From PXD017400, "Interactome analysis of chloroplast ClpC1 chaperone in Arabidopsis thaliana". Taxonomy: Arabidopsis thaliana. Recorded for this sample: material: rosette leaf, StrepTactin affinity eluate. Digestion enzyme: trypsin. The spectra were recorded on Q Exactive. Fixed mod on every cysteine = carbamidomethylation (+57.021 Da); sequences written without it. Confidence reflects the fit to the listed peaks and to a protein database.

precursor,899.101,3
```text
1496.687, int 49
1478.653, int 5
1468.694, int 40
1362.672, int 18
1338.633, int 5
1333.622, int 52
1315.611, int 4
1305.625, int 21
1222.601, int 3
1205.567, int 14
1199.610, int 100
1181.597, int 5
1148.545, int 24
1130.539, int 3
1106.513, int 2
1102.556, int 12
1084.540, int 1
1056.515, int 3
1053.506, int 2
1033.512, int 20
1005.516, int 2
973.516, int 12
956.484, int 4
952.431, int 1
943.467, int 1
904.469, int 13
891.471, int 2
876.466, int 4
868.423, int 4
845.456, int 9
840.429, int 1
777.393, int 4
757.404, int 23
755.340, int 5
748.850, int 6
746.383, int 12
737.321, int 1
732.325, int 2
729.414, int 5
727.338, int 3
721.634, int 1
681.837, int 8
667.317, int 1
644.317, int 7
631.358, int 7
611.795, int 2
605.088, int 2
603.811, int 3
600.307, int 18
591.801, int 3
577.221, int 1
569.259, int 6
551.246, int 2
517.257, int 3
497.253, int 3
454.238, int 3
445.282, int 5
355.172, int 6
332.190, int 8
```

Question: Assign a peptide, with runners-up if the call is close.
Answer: GGRPEFIFEDGQYPEQVDWIGQK
Posterior probability: 99%

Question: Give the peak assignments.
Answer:
- 1199.610: y10+
- 1333.622: b12+
- 1496.687: b13+
- 1468.694: a13+
- 1148.545: b10+
- 757.404: b7+
- 1305.625: a12+
- 1033.512: b9+
- 600.307: y10++
- 1362.672: y11+
- 1205.567: b11+
- 904.469: b8+
- 1102.556: y9+
- 973.516: y8+
- 746.383: y6+
- 845.456: y7+
- 681.837: y11++
- 332.190: y3+
- 631.358: y5+
- 644.317: b6+
- 748.850: b13++
- 569.259: int(PEQVD)
- 755.340: int(PEQVDW)
- 1181.597: y10-H2O+
- 445.282: y4+
- 1478.653: b13-H2O+
- 1315.611: b12-H2O+
- 956.484: y8-NH3+
- 1130.539: b10-H2O+
- 497.253: b5+
- 591.801: y10-NH3++
- 517.257: b9++
- 1005.516: a9+
- 667.317: b12++
- 1084.540: y9-H2O+

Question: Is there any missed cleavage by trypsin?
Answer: None were missed.